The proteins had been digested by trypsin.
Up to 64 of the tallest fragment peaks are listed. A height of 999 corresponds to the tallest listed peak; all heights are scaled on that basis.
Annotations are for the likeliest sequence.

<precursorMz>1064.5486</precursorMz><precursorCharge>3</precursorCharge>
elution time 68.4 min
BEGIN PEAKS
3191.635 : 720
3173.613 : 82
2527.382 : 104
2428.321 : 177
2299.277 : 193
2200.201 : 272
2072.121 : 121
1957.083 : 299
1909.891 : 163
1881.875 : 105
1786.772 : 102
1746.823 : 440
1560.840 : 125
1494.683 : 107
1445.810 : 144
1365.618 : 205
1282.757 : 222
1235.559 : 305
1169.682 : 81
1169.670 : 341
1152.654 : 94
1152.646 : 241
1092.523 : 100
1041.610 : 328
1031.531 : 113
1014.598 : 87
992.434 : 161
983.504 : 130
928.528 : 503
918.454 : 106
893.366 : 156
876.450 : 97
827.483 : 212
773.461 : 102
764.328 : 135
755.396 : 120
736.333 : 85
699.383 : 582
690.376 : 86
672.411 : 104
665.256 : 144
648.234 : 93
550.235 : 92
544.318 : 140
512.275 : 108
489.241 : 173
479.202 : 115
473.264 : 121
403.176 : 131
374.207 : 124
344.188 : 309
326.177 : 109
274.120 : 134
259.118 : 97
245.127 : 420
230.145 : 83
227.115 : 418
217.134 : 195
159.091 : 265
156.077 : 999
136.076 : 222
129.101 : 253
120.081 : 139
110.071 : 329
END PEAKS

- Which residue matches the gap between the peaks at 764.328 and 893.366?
  The gap comes to 129.038. The residue that fits is glutamate (E), residue mass 129.043.

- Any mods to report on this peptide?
  Modifications to report: none.

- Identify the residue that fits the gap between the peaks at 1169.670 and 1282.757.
  Observed difference: 113.087. Matching residue: leucine or isoleucine (L/I). Residue mass: 113.084.

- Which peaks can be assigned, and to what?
  imm(H): 110.071
imm(F): 120.081
imm(Y): 136.076
y1: 156.077
imm(W): 159.091
y2: 227.115
y4^2+: 245.127
b2: 274.120
internal PIY: 374.207
b3-18: 403.176
y4: 489.241
internal PSLVD: 512.275
internal PIYVA: 544.318
b4: 550.235
b5: 665.256
y6: 699.383
a6: 736.333
b6: 764.328
y7: 827.483
b7: 893.366
y8: 928.528
b8: 992.434
y9: 1041.610
y10-17: 1152.646
y10: 1169.670
b10: 1235.559
y11: 1282.757
y12: 1445.810
y13: 1560.840
b15: 1746.823
b16: 1909.891
y17: 1957.083
y18: 2072.121
y19: 2200.201
y20: 2299.277
y21: 2428.321
y22: 2527.382
precursor: 3191.635

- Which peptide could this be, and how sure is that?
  {"WSFEDVEVKDPSLVDYIQITKPIYVAH": 0.99}

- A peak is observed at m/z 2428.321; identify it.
  It is y21 at m/z 2428.321: the last 21 residues (EVKDPSLVDYIQITKPIYVAH), charge 1+.